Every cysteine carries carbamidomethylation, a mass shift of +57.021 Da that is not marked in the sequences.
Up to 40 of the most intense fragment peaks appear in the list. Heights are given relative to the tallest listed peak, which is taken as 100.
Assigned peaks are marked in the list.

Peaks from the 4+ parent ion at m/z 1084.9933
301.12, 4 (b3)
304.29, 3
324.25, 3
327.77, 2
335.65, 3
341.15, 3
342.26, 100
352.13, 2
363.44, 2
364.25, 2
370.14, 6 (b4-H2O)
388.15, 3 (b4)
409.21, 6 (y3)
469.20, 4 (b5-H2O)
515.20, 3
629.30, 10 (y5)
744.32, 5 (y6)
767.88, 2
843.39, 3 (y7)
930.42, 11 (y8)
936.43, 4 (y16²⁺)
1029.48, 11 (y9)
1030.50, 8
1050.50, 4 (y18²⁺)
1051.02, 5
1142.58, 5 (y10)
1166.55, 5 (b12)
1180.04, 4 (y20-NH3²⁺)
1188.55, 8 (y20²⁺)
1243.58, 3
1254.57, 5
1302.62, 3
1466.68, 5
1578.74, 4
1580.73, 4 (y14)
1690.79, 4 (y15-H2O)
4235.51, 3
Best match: DGQSVEGSIHGVSGSGFTQMFEIDYQN(deam)GEHIVSVDGYFDK
Estimated confidence: 0.60
Measured neutral mass: 4335.944 Da

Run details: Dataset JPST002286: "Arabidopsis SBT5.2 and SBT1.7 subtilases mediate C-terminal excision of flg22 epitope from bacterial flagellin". Experimental condition: organism: Arabidopsis thaliana; strain: Columbia; material: submerged culture medium; genotype: wild type; medium: B5 liquid medium with 1% sucrose; extract: Lys-C/trypsin digest. Protease: trypsin. The mass spectrometer used was Q Exactive, with HCD as the fragmentation method.